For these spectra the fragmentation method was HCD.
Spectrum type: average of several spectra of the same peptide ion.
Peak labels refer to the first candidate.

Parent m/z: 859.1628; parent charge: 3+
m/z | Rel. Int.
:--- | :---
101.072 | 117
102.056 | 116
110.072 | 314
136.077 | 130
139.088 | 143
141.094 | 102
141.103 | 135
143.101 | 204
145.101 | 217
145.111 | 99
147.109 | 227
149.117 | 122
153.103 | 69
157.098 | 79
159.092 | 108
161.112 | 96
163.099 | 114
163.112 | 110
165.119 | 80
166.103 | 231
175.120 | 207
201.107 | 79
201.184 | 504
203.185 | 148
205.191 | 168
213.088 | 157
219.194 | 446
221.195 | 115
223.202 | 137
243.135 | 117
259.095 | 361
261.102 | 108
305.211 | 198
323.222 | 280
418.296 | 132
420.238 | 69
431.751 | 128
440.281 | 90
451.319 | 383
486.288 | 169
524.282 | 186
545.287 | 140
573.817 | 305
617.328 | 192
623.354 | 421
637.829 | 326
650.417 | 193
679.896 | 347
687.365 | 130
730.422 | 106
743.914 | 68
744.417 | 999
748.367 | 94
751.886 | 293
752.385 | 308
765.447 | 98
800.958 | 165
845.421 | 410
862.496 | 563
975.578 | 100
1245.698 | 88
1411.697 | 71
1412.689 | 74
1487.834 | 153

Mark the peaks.
451.319: y1 | 650.417: y3 | 765.447: y4 | 862.496: y5 | 431.751: y5^2 | 975.578: y6 | 418.296: b1 | 524.282: b6^2 | 573.817: b7^2 | 1245.698: b8 | 623.354: b8^2 | 679.896: b9^2 | 1487.834: b10 | 744.417: b10^2 | 800.958: b11^2 | 101.072: Q immonium | 102.056: E immonium | 305.211: whole tag

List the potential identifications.
- (+304.21)-LC(+57.02)RPSEVVLEILPDAQK(+304.21) 99%

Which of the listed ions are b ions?
b1, b6, b7, b8, b9, b10 and b11.

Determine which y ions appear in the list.
y1, y3, y4, y5 and y6.

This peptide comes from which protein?
Arsenate reductase (arsC, P0AB96), residues 105 to 121.

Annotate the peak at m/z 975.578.
The signal at m/z 975.578 corresponds to y6, namely the last 6 residues (LPDAQK), charge 1+.